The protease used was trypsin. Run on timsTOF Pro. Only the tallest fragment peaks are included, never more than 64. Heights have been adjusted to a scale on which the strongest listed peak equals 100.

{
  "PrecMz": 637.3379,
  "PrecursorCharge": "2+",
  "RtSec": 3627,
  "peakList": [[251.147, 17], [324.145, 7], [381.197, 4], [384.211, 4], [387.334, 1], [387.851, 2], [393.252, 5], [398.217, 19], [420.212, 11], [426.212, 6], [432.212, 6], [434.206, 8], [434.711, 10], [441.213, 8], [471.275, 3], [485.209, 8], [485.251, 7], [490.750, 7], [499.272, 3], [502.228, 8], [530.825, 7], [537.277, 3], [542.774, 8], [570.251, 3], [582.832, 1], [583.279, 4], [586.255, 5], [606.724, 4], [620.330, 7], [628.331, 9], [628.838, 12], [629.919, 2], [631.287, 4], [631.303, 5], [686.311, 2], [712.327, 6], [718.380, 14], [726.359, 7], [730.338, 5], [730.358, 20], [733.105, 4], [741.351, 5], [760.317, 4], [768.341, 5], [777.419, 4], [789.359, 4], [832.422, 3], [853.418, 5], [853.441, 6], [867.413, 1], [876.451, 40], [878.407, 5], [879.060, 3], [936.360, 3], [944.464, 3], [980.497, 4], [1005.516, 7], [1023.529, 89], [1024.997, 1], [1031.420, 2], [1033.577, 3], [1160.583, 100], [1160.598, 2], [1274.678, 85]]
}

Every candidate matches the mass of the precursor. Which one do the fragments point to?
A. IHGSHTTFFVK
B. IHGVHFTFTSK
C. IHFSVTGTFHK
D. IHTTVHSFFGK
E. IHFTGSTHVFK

Option E.

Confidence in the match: firm
Fragment matches:
| m/z | ion |
|---|---|
| 251.147 | b2 |
| 393.252 | y3 |
| 398.217 | b3 |
| 432.212 | b8-H2O++ |
| 441.213 | b8++ |
| 485.251 | internal THVF |
| 490.750 | b9++ |
| 499.272 | b4 |
| 628.331 | precursor-H2O++ |
| 628.838 | precursor-H2O++ isotope |
| 718.380 | y6 |
| 726.359 | b7-H2O |
| 876.451 | y8 |
| 980.497 | b9 |
| 1005.516 | y9-H2O |
| 1023.529 | y9 |
| 1160.583 | y10 |